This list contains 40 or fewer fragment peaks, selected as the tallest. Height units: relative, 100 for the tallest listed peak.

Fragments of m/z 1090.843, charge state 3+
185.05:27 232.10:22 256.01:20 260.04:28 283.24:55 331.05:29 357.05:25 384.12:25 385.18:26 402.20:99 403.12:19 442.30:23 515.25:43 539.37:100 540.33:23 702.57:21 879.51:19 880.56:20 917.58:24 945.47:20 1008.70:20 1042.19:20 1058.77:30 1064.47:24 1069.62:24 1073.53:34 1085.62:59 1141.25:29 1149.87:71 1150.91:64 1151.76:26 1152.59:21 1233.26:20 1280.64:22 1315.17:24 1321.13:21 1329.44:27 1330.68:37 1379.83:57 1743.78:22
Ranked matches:
  SGDAAIVEMVPGKPMC(+305.07)VESFSQYPPLGR (85%)
Modified residues: glutathionylation on C16
Calculated monoisotopic mass: 3269.4865 Da
Bonds covered: 14 of 27
Species: Homo sapiens
Order not fixed by the main ion series: S1-D3, E8-V10, P11-K13, P14-C16, E18-S19, S21-Q22, P25-R28
Marked peaks: y4 442.30 | y5 539.37 | y6 702.57 | y8 917.58 | y9 1064.47 | y11 1280.64 | y12 1379.83 | y15++ 1008.70 | y18++ 1149.87 | y21++ 1329.44 | b3 260.04 | b4 331.05 | b5 402.20 | b6 515.25 | b5-H2O 384.12 | a10 945.47 | y2 or a3 232.10 | b5 isotope 403.12 | y5 isotope 540.33

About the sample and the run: The material is from Homo sapiens. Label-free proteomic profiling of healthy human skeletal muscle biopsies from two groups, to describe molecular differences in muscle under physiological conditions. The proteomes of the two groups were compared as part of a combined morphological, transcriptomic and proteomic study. The digest was prepared with trypsin. MS instrument: Orbitrap Fusion Lumos | fragmentation: HCD. The fragment scans are low resolution (about ±0.5 m/z).